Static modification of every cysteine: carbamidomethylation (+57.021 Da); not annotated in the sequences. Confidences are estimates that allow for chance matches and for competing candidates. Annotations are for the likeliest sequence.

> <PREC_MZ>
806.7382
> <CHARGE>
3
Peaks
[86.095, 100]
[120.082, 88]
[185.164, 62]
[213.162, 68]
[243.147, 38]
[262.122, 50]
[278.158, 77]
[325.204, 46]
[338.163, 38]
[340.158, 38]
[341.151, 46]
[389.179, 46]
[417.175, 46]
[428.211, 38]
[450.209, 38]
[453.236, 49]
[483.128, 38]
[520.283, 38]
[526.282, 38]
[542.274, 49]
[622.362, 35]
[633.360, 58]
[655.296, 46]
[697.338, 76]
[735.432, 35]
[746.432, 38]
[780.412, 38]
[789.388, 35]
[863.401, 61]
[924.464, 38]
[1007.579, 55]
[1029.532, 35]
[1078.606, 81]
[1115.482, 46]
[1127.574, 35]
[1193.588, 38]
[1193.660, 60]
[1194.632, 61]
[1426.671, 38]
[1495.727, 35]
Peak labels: {"278.158": "y2", "520.283": "y4", "633.360": "y5", "1007.579": "y8", "1078.606": "y9", "213.162": "b2", "697.338": "b7", "924.464": "b9", "389.179": "y3-H2O", "185.164": "a2", "341.151": "internal-DPQ", "86.095": "imm(L/I)", "120.082": "imm(F)"}
Top candidate: VLSGDPQNLSDVDAFNLLLEMK
ID confidence: 90%
Mods: none | Mass error: -9.1 ppm | Bonds covered: 8 of 21 | From protein: TraB domain-containing protein (TRABD, Q9H4I3) | Observed mass: 2417.193 Da | Order taken from the database: V1-L2, S3-Q7, N8-L9, S10-D13, F15-L17, L19-E20, M21-K22

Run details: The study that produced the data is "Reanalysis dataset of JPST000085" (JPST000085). The sample analysed here came from Homo sapiens. Experimental condition: strain: 585A1 induced pluripotent stem cell line; material: cells. The proteins were cleaved with trypsin. Data acquired on TripleTOF 5600.